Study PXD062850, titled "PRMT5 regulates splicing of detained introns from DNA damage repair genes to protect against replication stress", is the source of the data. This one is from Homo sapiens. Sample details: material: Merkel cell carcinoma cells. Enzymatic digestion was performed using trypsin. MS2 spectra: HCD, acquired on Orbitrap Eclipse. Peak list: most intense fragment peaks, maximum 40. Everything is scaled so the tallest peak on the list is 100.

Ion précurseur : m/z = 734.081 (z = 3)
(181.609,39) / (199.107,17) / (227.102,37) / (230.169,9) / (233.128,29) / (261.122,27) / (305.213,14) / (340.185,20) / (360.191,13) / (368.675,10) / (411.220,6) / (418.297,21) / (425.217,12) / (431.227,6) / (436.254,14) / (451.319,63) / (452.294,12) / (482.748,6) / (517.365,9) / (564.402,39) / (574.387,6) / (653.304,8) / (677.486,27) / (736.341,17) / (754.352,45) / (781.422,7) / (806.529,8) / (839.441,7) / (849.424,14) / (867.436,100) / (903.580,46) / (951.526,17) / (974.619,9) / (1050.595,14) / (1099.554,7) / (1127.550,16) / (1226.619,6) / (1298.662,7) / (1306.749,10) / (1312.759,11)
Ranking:
1. (+304.21)-MC(+57.02)GTLPYVAPELLK(+304.21), confident
Elemental formula: C88[13C]14H168N18[15N]4O26S2
Explained intensity: 77%
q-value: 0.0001
Protein: Serine/threonine-protein kinase Chk1 (CHEK1, O14757)
Taxon: Homo sapiens
Neutral mass: 2199.221 Da
Peaks accounted for: 451.319 y1; 564.402 y2; 677.486 y3; 806.529 y4; 903.580 y5; 452.294 y5 2+; 974.619 y6; 436.254 b1; 653.304 b3; 754.352 b4; 867.436 b5; 1127.550 b7; 1226.619 b8; 736.341 b4-H2O; 849.424 b5-H2O; 839.441 a5; 1099.554 a7; 199.107 int PE-CO; 227.102 int PE; 233.128 int PY-CO; 261.122 int PY; 340.185 int PEL; 360.191 int PYV; 411.220 int APEL; 431.227 int PYVA; 305.213 whole tag